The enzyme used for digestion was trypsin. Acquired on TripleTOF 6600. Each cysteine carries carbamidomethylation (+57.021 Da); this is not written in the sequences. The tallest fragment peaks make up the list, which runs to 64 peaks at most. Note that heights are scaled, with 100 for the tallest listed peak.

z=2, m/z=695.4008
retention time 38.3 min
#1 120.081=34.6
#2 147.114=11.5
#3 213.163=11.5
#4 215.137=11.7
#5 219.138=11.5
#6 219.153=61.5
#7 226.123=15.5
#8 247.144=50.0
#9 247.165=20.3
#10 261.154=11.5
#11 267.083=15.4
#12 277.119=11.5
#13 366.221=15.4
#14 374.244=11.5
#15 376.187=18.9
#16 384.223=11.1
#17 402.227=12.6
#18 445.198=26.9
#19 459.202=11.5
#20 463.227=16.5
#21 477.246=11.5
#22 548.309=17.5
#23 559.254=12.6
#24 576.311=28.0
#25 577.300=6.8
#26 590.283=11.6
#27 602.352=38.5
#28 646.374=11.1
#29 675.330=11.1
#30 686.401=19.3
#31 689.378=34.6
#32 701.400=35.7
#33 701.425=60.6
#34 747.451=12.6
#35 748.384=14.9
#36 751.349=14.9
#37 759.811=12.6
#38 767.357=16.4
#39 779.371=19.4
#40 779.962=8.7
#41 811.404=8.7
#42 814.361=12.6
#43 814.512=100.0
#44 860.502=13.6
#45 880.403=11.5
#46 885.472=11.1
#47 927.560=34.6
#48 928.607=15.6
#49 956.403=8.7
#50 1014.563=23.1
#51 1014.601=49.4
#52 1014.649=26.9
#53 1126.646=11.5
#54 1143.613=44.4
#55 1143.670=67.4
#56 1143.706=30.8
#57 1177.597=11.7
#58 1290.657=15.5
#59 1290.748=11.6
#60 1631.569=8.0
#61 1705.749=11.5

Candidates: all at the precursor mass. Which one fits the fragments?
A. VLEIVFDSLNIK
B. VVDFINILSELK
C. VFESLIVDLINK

(C)
Matching the b and y ions to the spectrum gives 6 for A, 2 for B and 14 for C.

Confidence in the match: 99%
Marked peaks:
120.081 → immonium F
147.114 → y(1)+
213.163 → internal-IV
219.153 → a(2)+
247.144 → b(2)+
261.154 → y(2)+
277.119 → internal-FE
374.244 → y(3)+
376.187 → b(3)+
463.227 → b(4)+
548.309 → a(5)+
576.311 → b(5)+
602.352 → y(5)+
686.401 → parent-H2O++
689.378 → b(6)+
701.425 → y(6)+
814.512 → y(7)+
885.472 → b(8)-H2O+
1014.601 → y(9)+
1126.646 → y(10)-NH3+
1143.670 → y(10)+
1290.748 → y(11)+